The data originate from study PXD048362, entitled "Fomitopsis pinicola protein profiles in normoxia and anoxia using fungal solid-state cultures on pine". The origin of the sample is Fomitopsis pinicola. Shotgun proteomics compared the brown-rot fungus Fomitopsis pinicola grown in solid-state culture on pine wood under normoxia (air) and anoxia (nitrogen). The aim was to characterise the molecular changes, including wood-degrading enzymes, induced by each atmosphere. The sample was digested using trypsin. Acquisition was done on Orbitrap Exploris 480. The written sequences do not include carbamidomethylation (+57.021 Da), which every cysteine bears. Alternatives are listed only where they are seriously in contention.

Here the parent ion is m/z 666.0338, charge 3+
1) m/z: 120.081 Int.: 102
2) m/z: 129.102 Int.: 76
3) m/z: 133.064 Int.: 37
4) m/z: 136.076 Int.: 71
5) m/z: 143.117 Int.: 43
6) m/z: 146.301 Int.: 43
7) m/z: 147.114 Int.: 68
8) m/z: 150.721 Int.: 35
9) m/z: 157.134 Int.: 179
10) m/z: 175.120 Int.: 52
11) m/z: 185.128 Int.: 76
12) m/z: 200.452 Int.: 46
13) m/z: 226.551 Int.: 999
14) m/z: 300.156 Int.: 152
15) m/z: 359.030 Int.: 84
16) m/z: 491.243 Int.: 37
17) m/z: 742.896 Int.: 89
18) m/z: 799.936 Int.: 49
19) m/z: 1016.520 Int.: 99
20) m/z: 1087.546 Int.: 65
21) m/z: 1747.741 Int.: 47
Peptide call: ALDVIGLNLAHQFEGLSAK
P(correct): 90%
Molecular formula: C90H146N24O27
Monoisotopic mass: 1995.0789 Da
Intensity explained: 37%
Bonds covered: 6 of 18
Measured neutral mass: 1995.080 Da
Stretches of unproven order: A1-L2, V4-I5, G6-L9, H11-A18
Peak labels: 120.081 F immonium; 129.102 y1-H2O; 147.114 y1; 157.134 a2; 185.128 b2; 300.156 b3; 742.896 y14 2+; 1016.520 y9; 1087.546 y10